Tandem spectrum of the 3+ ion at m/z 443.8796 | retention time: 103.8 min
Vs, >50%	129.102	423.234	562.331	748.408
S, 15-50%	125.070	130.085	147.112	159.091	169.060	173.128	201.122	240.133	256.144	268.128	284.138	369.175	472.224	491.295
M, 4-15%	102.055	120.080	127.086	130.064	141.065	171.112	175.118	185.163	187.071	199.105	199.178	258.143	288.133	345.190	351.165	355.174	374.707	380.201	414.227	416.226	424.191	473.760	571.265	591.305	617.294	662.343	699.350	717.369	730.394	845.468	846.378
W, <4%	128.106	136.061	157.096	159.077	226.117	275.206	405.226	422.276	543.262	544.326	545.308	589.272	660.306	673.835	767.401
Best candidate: EGVTPWAS(+79.97)FKK
Confidence in the match: 0.99
Molecular formula: C59H89N14O19P; Monoisotopic mass: 1328.6166 Da; Precursor error: +0.3 ppm; Cleavages seen: 8 of 10; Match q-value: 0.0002; Measured neutral mass: 1328.617 Da
Peak labels: 102.06 -> a1+ | 120.08 -> imm F | 129.10 -> y1-H2O+ | 130.09 -> y1-NH3+ | 147.11 -> y1+ | 157.10 -> int(GV) | 159.08 -> a2+ | 159.09 -> imm W | 169.06 -> b2-H2O+ | 171.11 -> int(TP-CO) | 173.13 -> int(VT-CO) | 187.07 -> b2+ | 199.11 -> int(TP) | 201.12 -> int(VT) | 256.14 -> int(PW-CO) | 258.14 -> a3+ | 268.13 -> b3-H2O+ | 275.21 -> y2+ | 284.14 -> int(PW) | 355.17 -> int(PWA) | 369.18 -> b4-H2O+ | 374.71 -> y6-H3PO4++ | 422.28 -> y3+ | 423.23 -> y7-H3PO4++ | 472.22 -> y7++ | 473.76 -> y8-H3PO4++ | 491.30 -> y4-H3PO4+ | 562.33 -> y5-H3PO4+ | 571.27 -> y4-H2O+ | 589.27 -> y4+ | 660.31 -> y5+ | 748.41 -> y6-H3PO4+ | 845.47 -> y7-H3PO4+ | 846.38 -> y6+

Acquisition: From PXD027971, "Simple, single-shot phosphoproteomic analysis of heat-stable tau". Species in the dataset: Macaca mulatta and Rattus norvegicus. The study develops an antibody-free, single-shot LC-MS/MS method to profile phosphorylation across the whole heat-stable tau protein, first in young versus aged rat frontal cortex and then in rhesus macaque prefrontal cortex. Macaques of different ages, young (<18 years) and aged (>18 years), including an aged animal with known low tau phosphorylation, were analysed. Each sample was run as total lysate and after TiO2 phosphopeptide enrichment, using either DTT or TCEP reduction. The sample: material: dorsolateral prefrontal cortex; time: 15.5 years of age; age group: young; extract: heat-stable fraction, TiO2 phosphopeptide enrichment. Protease: trypsin. Acquired on Q Exactive.